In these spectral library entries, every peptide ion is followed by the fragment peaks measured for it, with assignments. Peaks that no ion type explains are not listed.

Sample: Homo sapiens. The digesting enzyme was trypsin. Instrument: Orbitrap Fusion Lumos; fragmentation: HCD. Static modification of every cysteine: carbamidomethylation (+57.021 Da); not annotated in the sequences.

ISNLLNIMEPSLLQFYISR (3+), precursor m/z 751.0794
120.080 679 <immonium F>
136.075 428 <immonium Y>
157.096 73 <internal PS-CO>
167.081 108 <internal PS-H2O>
173.128 167 <a2>
175.118 141 <y1>
185.091 147 <internal PS>
199.180 163 <internal LL-CO>
200.139 114 <internal NL-CO>
201.123 188 <b2>
227.175 110 <internal LL>
228.133 212 <internal NL>
242.149 155 <internal LQ>
261.089 100 <internal ME>
262.150 184 <y2>
280.165 105 <internal PSL-H2O>
297.155 71 <b3-H2O>
298.175 145 <internal PSL>
315.165 226 <b3>
341.217 107 <internal NLL>
375.234 177 <y3>
398.209 102 <y6-H2O^2+>
400.254 86 <a4>
410.239 74 <b4-H2O>
428.249 178 <b4>
488.215 82 <internal NIME>
538.297 464 <y4>
541.333 114 <b5>
612.341 379 <y10^2+>
638.349 246 <b6-NH3>
655.376 254 <b6>
685.365 848 <y5>
768.459 261 <b7>
795.408 80 <y6-H2O>
796.402 150 <y6-NH3>
813.424 999 <y6>
882.474 88 <b8-NH3>
926.508 666 <y7>
1000.553 92 <a9>
1011.520 97 <b9-NH3>
1028.542 172 <b9>
1039.590 214 <y8>
1126.618 183 <y9>
1194.607 83 <b11-H2O>
1212.625 82 <b11>
1223.675 756 <y10>
1352.716 130 <y11>
1483.757 67 <y12>
Confidence: secure

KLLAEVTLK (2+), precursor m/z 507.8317
129.102 730 <y1-H2O>
130.086 57 <y1-NH3>
147.113 159 <y1>
173.128 15 <internal VT-CO>
183.112 12 <internal VT-H2O>
199.180 24 <internal LL-CO>
201.087 18 <internal AE>
201.123 25 <internal VT>
214.191 19 <a2>
224.176 66 <b2-H2O>
225.160 69 <b2-NH3>
227.175 19 <internal LL>
242.186 122 <b2>
260.197 77 <y2>
300.156 23 <internal AEV>
314.171 24 <internal LAE>
327.275 23 <a3>
337.259 47 <b3-H2O>
338.243 25 <b3-NH3>
355.270 55 <b3>
361.244 127 <y3>
369.231 13 <b7-H2O^2+>
401.202 26 <internal AEVT>
413.239 19 <internal LAEV>
426.307 15 <b4>
427.254 21 <internal LLAE>
460.313 82 <y4>
498.826 44 <p-H2O^2+>
499.318 196 <p-NH3^2+>
538.323 17 <b5-NH3>
555.349 40 <b5>
571.345 15 <y5-H2O>
589.355 76 <y5>
626.425 13 <a6>
642.383 12 <y6-H2O>
654.418 50 <b6>
660.392 320 <y6>
737.455 45 <b7-H2O>
755.465 116 <b7>
773.476 999 <y7>
850.541 18 <b8-H2O>
851.529 15 <b8-NH3>
868.549 78 <b8>
886.560 684 <y8>
Confidence: secure

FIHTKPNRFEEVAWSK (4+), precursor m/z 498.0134
110.071 396 <immonium H>
120.081 834 <immonium F>
129.102 493 <y1-H2O>
130.086 191 <y1-NH3>
147.113 298 <y1>
159.091 356 <immonium W>
233.165 708 <a2>
234.145 306 <y2>
261.159 85 <b2>
398.218 129 <b3>
420.224 156 <y3>
432.975 321 <y14^4+>
433.226 252 <y14^4+ isotope>
461.247 97 <y15^4+>
489.273 296 <b8-NH3^2+>
491.261 189 <y4>
576.965 999 <y14^3+>
614.660 90 <y15^3+>
614.993 170 <y15^3+ isotope>
681.842 465 <y11^2+>
700.359 248 <b11^2+>
745.890 105 <y12^2+>
746.392 113 <y12^2+ isotope>
785.413 182 <b13^2+>
796.415 304 <y13^2+>
Confidence: secure

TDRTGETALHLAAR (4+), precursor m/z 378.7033
110.071 621 <immonium H>
145.097 68 <internal TA-CO>
157.133 37 <internal AL-CO>
158.092 47 <y1-NH3>
159.076 35 <internal TG>
173.092 54 <internal TA>
175.119 248 <y1>
185.128 27 <internal AL>
187.071 26 <internal GE>
189.087 40 <a2>
217.082 24 <b2>
223.155 101 <internal LH-CO>
229.129 71 <y2-NH3>
246.156 132 <y2>
251.150 166 <internal LH>
272.135 27 <internal DR>
284.171 696 <y5^2+>
300.166 56 <y3-NH3>
317.193 505 <y3>
321.645 27 <b6-H2O^2+>
322.187 64 <internal ALH>
340.713 113 <y6^2+>
345.188 60 <a3>
355.172 35 <b3-H2O>
373.183 50 <b3>
376.232 103 <y7^2+>
413.251 34 <y4-NH3>
426.756 98 <y8^2+>
430.205 49 <internal DRTG>
430.277 999 <y4>
432.577 89 <y12^3+>
444.220 35 <internal RTGE>
470.919 196 <y13^3+>
482.272 25 <y9-H2O^2+>
513.241 57 <b5-H2O>
531.251 138 <b5>
550.310 39 <y5-NH3>
567.335 626 <y5>
632.299 56 <a6>
642.284 84 <b6-H2O>
660.294 149 <b6>
680.419 167 <y6>
751.456 64 <y7>
832.379 38 <b8>
945.460 23 <b9>
Confidence: secure

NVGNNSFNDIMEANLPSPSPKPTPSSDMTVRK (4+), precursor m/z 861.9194
129.102 26 <y1-H2O>
157.097 17 <internal VG>
185.092 39 <internal PS>
186.087 27 <internal AN>
186.123 132 <a2>
214.118 56 <b2>
226.155 59 <internal PK>
261.090 70 <internal ME>
297.118 18 <internal EAN-H2O>
315.130 30 <internal EAN>
332.127 17 <internal MEA>
369.177 17 <internal PSPS>
377.145 16 <internal FND>
385.183 22 <b4>
428.213 19 <internal EANL>
446.170 24 <internal MEAN>
482.201 26 <b5-NH3>
499.226 24 <b5>
543.286 24 <y15^3+>
586.257 18 <b6>
594.322 18 <internal PSPSPK>
604.648 65 <y17^3+>
604.983 101 <y17^3+ isotope>
609.810 22 <y11^2+>
634.371 47 <y5>
642.344 19 <y18^3+>
716.301 17 <b7-NH3>
722.384 35 <y13^2+>
805.419 36 <y15-H2O^2+>
814.427 153 <y15^2+>
818.418 351 <y7-H2O>
836.427 16 <y7>
857.941 65 <y16^2+>
897.463 60 <y17-H2O^2+>
897.965 121 <y17-H2O^2+ isotope>
906.470 807 <y17^2+>
906.971 999 <y17^2+ isotope>
945.371 26 <b9-NH3>
954.011 16 <y18-H2O^2+>
962.395 97 <b9>
963.008 44 <y18^2+>
963.513 80 <y18^2+ isotope>
1020.033 85 <y19^2+>
1020.530 145 <y19^2+ isotope>
1055.550 63 <y20^2+>
1058.454 77 <b10-NH3>
1075.480 104 <b10>
1111.561 22 <y21-NH3^2+>
1120.070 34 <y21^2+>
1176.591 30 <y22-H2O^2+>
1177.074 25 <y22-NH3^2+>
1177.583 67 <y22-NH3^2+ isotope>
1185.592 54 <y22^2+>
1186.092 99 <y22^2+ isotope>
1189.495 27 <b11-NH3>
1206.520 46 <b11>
1218.614 99 <y11>
1242.135 17 <y23^2+>
1335.564 23 <b12>
1503.624 17 <b14-NH3>
1520.641 27 <b14>
Confidence: secure